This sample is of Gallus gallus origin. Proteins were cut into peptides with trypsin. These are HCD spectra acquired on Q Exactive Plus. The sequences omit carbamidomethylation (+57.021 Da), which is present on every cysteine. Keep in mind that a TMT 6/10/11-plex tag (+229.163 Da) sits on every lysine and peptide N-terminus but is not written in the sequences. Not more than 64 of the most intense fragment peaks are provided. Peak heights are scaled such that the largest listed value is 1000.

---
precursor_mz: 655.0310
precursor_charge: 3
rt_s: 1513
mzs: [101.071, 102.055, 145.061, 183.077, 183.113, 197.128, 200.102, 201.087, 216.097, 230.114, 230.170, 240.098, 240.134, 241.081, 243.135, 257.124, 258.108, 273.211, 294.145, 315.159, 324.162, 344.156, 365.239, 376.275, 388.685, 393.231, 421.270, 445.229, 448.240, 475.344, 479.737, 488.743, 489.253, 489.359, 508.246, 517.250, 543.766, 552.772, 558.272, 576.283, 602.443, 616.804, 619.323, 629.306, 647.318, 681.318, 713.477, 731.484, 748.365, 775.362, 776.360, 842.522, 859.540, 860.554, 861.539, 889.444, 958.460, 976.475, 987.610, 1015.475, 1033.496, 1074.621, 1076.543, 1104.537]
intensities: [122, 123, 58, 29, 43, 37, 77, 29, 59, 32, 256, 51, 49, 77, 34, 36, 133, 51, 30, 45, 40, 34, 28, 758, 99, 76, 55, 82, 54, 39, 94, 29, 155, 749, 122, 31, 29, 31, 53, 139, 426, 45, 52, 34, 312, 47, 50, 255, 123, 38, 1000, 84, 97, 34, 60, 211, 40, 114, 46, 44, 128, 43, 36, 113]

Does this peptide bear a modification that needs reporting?
Yes, namely deamidation on N3.

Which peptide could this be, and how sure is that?
GSN(deam)SAELSGAQELLK
Estimated probability: 0.95

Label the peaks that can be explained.
y1+ at 376.275; y2+ at 489.359; y3+ at 602.443; y4+ at 731.484; y5+ at 859.540; y7+ at 987.610; b3+ at 489.253; b4+ at 576.283; b5+ at 647.318; b6+ at 776.360; b7+ at 889.444; b8+ at 976.475; b9+ at 1033.496; b10+ at 1104.537; y4-H2O+ at 713.477; y5-NH3+ at 842.522; y5-H2O++ at 421.270; b4-H2O+ at 558.272; b5-H2O+ at 629.306; b8-H2O+ at 958.460; a5+ at 619.323; a6+ at 748.365; a10+ at 1076.543; internal SG at 145.061; internal AE-H2O at 183.077; internal AQ at 200.102; internal AE at 201.087; internal SGA at 216.097; internal QE-CO at 230.114; internal QE-H2O at 240.098; internal EL at 243.135; internal GAQ at 257.124; internal QE at 258.108; internal SGAQ at 344.156; imm. Q at 101.071; imm. E at 102.055; intact tag at 230.170

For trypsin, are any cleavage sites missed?
No site was missed.

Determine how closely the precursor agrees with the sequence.
By calculation the m/z is 655.0298, which means an error of +1.9 ppm.

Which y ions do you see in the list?
y1, y2, y3, y4, y5 and y7.

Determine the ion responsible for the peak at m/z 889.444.
Assignment for m/z 889.444: b7+, i.e. the first 7 residues (GSNSAEL), charge 1+.